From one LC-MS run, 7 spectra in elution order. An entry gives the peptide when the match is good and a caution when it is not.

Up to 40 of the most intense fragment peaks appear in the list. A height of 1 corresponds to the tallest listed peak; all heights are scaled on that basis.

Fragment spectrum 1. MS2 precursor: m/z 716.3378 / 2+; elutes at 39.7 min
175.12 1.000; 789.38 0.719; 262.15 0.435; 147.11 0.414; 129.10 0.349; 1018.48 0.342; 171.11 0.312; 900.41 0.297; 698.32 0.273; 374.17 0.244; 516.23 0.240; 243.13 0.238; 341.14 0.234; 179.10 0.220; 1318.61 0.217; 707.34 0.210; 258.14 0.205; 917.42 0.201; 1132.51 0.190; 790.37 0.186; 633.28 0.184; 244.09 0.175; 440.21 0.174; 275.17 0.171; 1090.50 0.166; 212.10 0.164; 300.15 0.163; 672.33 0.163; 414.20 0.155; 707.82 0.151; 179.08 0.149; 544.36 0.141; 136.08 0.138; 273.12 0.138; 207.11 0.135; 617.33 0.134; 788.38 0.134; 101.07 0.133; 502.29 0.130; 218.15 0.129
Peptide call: IGENTQGDN(+0.98)NLQK (very likely, 90%); else IGENTQGDNN(+0.98)LQK (long shot, 5%)
The site of the modification is ambiguous.
Precursor error: -1.9 ppm
Source protein: Ubiquitin-protein ligase E3A (UBE3A, A0A8V0YL05)
Protein's organism: Gallus gallus
Observed mass: 1430.661 Da
Fragment ions (first sequence): 147.11 y1; 275.17 y2; 502.29 y4; 617.33 y5; 789.38 y7; 917.42 y8; 1018.48 y9; 1132.51 y10; 171.11 b2; 300.15 b3; 414.20 b4; 129.10 y1-H2O; 258.14 y2-NH3; 900.41 y8-NH3; 707.34 p-H2O++; 707.82 p-NH3++; 101.07 Q immonium

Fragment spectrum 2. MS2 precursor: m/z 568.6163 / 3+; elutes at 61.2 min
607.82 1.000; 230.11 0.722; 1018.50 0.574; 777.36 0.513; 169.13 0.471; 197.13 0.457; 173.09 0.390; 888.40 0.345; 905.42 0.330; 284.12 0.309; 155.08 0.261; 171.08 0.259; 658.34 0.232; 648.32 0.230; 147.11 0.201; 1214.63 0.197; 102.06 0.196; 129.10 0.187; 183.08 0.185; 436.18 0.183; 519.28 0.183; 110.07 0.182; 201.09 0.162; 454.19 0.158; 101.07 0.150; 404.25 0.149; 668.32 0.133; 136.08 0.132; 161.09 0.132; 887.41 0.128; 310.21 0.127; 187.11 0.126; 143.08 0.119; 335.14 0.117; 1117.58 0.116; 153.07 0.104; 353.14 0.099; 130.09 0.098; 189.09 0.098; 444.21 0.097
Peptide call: EATSTPVLQEEDK(+58.01)AK (likely, 75%)
Observed mass: 1702.827 Da
Fragment ions: 147.11 y1; 404.25 y3; 519.28 y4; 648.32 y5; 777.36 y6; 905.42 y7; 1018.50 y8; 1117.58 y9; 1214.63 y10; 607.82 y10++; 658.34 y11++; 201.09 b2; 129.10 y1-H2O; 130.09 y1-NH3; 887.41 y7-H2O; 888.40 y7-NH3; 444.21 y7-H2O++; 183.08 b2-H2O; 284.12 b3-H2O; 102.06 a1; 173.09 a2; 161.09 int(TS-CO); 169.13 int(PV-CO); 171.08 int(TS-H2O); 189.09 int(TS); 197.13 int(PV); 310.21 int(PVL); 101.07 Q immonium

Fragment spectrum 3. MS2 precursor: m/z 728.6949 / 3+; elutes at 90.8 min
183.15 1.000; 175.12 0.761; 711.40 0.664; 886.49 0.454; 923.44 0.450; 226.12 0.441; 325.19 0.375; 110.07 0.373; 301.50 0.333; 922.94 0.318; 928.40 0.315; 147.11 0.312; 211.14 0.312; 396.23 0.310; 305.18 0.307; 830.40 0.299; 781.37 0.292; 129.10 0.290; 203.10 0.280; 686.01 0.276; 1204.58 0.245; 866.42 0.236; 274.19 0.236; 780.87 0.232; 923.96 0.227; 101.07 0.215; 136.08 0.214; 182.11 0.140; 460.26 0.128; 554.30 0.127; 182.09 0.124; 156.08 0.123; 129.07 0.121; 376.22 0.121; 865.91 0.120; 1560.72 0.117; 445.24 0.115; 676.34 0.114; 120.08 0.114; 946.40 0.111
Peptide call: GAPINAVNQNGC(+57.02)TPLHYAASK at M+1 (near certain, 98%)
Source protein: 26S proteasome non-ATPase regulatory subunit 10 (PSMD10, F1P1R3)
Protein's organism: Gallus gallus
Observed mass: 2183.063 Da (M+1 peak)
Fragment ions: 147.11 y1; 305.18 y3; 376.22 y4; 676.34 y6; 886.49 y8; 1204.58 y11; 1560.72 y14; 780.87 y14++; 830.40 y15++; 865.91 y16++; 922.94 y17++; 129.07 b2; 226.12 b3; 129.10 y1-H2O; 101.07 a2; 325.19 int(PIN); 396.23 int(APIN); 110.07 H immonium; 136.08 Y immonium; 781.37 y14++ isotope; 866.42 y16++ isotope; 923.44 y17++ isotope

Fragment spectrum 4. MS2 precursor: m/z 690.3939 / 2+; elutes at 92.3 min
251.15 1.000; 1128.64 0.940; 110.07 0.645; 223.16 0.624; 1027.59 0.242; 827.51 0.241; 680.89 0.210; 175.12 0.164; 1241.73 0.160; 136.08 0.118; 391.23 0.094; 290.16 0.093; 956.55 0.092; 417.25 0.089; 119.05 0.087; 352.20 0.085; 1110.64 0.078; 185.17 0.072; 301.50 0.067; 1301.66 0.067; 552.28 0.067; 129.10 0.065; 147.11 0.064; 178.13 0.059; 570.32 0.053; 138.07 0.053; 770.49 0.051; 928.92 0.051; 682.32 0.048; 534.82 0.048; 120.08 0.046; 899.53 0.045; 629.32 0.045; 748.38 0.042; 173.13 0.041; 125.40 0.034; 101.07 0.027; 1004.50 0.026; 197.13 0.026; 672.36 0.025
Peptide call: HLTAEGGAILLQR at M+1 (near certain, 99%)
Source protein: Serine hydrolase-like (pseudo (SERHL, F1NJK4)
Protein's organism: Gallus gallus
Observed mass: 1378.773 Da (M+1 peak)
Fragment ions: 175.12 y1; 770.49 y7; 827.51 y8; 956.55 y9; 1027.59 y10; 1128.64 y11; 1241.73 y12; 251.15 b2; 352.20 b3; 552.28 b5; 1110.64 y11-H2O; 223.16 a2; 680.89 p-H2O++; 101.07 Q immonium; 110.07 H immonium

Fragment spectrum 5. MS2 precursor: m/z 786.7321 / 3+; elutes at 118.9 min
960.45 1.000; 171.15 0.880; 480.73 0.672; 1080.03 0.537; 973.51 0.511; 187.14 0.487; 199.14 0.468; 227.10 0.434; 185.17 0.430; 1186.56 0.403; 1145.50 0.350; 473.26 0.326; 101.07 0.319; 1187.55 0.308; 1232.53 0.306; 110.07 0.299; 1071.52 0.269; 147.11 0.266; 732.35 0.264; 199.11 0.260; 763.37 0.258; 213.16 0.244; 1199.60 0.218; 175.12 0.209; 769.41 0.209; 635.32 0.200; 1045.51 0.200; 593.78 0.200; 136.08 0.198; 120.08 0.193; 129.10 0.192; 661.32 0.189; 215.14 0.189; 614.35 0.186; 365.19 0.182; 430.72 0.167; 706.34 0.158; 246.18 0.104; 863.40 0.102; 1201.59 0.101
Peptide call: VVPSEAHLAGPLPEPMANGDVEK at M+1 (very likely, 90%)
Observed mass: 2357.174 Da (M+1 peak)
Fragment ions: 147.11 y1; 661.32 y6; 732.35 y7; 863.40 y8; 960.45 y9; 480.73 y9++; 593.78 y11++; 1080.03 y21++; 199.14 b2; 129.10 y1-H2O; 1071.52 y21-NH3++; 171.15 a2; 199.11 int(PE-CO); 227.10 int(PE); 635.32 int(PSEAHL); 110.07 H immonium

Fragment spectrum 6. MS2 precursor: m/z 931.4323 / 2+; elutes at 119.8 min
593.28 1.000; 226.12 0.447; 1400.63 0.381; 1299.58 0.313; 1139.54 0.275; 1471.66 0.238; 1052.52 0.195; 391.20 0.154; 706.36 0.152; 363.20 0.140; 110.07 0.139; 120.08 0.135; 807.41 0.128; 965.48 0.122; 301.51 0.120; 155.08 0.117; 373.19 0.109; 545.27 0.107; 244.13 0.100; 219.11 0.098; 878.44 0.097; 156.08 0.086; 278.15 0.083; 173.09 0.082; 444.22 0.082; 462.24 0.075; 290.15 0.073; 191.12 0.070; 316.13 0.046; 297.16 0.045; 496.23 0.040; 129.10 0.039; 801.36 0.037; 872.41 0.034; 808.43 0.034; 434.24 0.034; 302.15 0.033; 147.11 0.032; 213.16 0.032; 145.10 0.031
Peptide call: ATAFATC(+57.02)SSSATLPSMMK (near certain, 99%)
Precursor error: +4.3 ppm
Observed mass: 1860.850 Da
Fragment ions: 147.11 y1; 278.15 y2; 496.23 y4; 593.28 y5; 706.36 y6; 807.41 y7; 878.44 y8; 965.48 y9; 1052.52 y10; 1139.54 y11; 1299.58 y12; 1400.63 y13; 1471.66 y14; 173.09 b2; 244.13 b3; 391.20 b4; 462.24 b5; 129.10 y1-H2O; 801.36 y15-NH3++; 155.08 b2-H2O; 226.12 b3-H2O; 373.19 b4-H2O; 444.22 b5-H2O; 545.27 b6-H2O; 145.10 a2; 363.20 a4; 434.24 a5; 191.12 int(AF-CO); 219.11 int(AF); 290.15 int(AFA); 316.13 int(PSM); 120.08 F immonium

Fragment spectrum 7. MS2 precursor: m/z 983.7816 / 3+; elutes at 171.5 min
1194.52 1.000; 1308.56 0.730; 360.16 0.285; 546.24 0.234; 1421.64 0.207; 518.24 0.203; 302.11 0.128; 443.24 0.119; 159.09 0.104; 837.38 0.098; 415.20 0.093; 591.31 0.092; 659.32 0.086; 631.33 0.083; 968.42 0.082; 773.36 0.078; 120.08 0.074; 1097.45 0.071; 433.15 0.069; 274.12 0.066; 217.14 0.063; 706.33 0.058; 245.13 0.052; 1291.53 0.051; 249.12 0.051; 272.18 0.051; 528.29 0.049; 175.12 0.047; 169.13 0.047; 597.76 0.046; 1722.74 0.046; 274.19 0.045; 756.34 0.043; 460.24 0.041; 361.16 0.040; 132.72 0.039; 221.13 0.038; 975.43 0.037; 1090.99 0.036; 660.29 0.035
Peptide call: FTLDYQVITGGHYDVDC(+57.02)YIEDPNGR at M+2 (long shot, 20%); else LWDLEM(+15.99)YWDEYKTSRSTSAAMPPR (long shot, 15%)
The fragments do not clearly separate these candidates.
Observed mass: 2948.323 Da (M+2 peak)
Fragment ions (first sequence): 175.12 y1; 443.24 y4; 249.12 b2; 660.29 y11-H2O++; 221.13 a2; 120.08 F immonium

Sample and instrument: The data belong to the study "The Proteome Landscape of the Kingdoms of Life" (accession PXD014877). A survey of the proteomes of about 100 taxonomically diverse organisms from all kingdoms of life (bacteria, archaea, protists, fungi, plants, animals), measured with one standardized workflow using a microstructured chromatography column. Eukaryotic digests were split into 8 high-pH reversed-phase fractions, while prokaryotes were measured as single runs. The data are used to compare proteome composition across species and to train peptide property prediction. Conditions of this sample: organism: Gallus gallus; fraction: high-pH fraction 7. Cleavage enzyme: trypsin. The peptide ions were fragmented by HCD; the mass spectrometer was Q Exactive.